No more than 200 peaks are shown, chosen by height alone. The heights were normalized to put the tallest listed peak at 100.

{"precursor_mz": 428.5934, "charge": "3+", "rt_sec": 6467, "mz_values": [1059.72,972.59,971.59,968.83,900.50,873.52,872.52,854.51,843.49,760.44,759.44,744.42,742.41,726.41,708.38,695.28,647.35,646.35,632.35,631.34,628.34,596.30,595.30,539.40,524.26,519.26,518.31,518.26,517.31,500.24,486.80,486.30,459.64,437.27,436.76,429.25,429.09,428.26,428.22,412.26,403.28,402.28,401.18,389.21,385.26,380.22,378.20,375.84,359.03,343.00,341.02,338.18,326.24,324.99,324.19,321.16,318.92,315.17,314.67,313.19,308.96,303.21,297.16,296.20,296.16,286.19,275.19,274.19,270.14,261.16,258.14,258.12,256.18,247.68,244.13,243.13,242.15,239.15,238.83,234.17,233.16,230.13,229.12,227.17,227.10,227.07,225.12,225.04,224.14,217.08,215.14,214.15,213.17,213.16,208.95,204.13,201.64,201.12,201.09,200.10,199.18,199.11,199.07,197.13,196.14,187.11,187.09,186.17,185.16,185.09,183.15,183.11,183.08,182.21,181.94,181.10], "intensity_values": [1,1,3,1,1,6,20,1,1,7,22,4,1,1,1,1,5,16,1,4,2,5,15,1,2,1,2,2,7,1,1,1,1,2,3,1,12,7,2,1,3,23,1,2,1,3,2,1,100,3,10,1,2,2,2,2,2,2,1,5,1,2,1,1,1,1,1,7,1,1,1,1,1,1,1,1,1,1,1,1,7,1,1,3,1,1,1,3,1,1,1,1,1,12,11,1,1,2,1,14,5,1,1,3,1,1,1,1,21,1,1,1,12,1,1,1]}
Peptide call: AQLVILEDVRK (0.99)
PTMs: none
Chemical formula: C57H102N16O17
Monoisotopic mass: 1282.7609 Da
Precursor mass error: -2.0 ppm
Matched intensity: 36%
Protein's organism: Chlorobaculum tepidum
Neutral mass: 1282.758 Da
Fragment annotation: 183.08: b2-NH3, 200.10: b2, 201.64: y3²⁺, 286.19: y2-NH3, 296.16: b3-NH3, 303.21: y2, 313.19: b3, 314.67: y5-H2O²⁺, 315.17: y5-NH3²⁺, 326.24: int(LVI), 380.22: y6²⁺, 385.26: y3-NH3, 402.28: y3, 403.28: y3 M+1, 412.26: b4, 436.76: y7²⁺, 437.27: y7²⁺ M+1, 486.30: y8²⁺, 500.24: int(EDVR), 517.31: y4, 518.31: y4 M+1, 628.34: y5-H2O, 646.35: y5, 647.35: y5 M+1, 742.41: y6-NH3, 759.44: y6, 760.44: y6 M+1, 854.51: y7-H2O, 872.52: y7, 873.52: y7 M+1, 971.59: y8, 972.59: y8 M+1

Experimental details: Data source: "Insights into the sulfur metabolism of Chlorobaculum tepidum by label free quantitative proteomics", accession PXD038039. The origin of the sample is Chlorobaculum tepidum TLS. Sample conditions: material: whole cell lysate; time: 20 hours post incubation. Digestion of the proteins employed trypsin. Fragmentation | HCD.